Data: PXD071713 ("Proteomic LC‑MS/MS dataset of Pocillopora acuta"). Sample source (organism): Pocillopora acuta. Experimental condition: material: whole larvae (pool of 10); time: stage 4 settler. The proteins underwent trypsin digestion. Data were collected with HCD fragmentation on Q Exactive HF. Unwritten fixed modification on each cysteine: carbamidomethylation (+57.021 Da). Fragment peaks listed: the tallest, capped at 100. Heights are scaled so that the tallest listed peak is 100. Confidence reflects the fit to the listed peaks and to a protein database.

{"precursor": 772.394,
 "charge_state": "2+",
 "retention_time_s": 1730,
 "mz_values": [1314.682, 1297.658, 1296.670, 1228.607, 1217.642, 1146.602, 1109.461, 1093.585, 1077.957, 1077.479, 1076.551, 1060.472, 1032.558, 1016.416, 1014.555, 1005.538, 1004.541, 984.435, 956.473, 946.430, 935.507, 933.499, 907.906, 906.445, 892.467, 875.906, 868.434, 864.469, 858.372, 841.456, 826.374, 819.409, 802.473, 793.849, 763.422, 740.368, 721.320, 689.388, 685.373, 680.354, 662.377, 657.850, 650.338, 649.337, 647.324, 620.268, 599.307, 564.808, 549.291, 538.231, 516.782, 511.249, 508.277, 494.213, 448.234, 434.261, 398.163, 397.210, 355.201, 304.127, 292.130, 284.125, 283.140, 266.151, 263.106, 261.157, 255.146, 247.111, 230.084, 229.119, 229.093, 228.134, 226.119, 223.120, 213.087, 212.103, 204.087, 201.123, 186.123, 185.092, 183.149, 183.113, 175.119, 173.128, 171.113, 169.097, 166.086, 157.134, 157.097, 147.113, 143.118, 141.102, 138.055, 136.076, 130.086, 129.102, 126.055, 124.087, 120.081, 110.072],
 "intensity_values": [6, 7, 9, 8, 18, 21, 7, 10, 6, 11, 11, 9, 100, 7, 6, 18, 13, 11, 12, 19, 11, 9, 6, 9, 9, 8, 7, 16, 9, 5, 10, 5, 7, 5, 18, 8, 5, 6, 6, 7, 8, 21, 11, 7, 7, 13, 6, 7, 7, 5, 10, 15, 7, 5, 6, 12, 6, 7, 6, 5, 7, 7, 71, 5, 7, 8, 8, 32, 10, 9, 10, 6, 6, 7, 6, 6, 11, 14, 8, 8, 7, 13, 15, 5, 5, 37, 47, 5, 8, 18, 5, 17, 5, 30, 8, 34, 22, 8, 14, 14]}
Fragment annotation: 147.113: y1 | 620.268: y5 | 721.320: y6 | 946.430: y8 | 1060.472: y9 | 201.123: b2 | 129.102: y1-18 | 130.086: y1-17 | 183.113: b2-18 | 1004.541: b10-17 | 173.128: a2
Plausible peptides:
#1 LSLGINPQTPDCTK: very likely
Mods: only the fixed ones
Elemental formula: C65H110N18O23S
Theoretical neutral mass: 1542.7712 Da
Cleavages seen: 6 of 13
Protein match: Uncharacterized protein (pdam_00011689, A0A3M6URF6)
Protein positions: 4667-4680
Observed mass: 1542.773 Da
Residues the ladder does not order: L1-S2, L3-I5, P7-Q8, P10-T13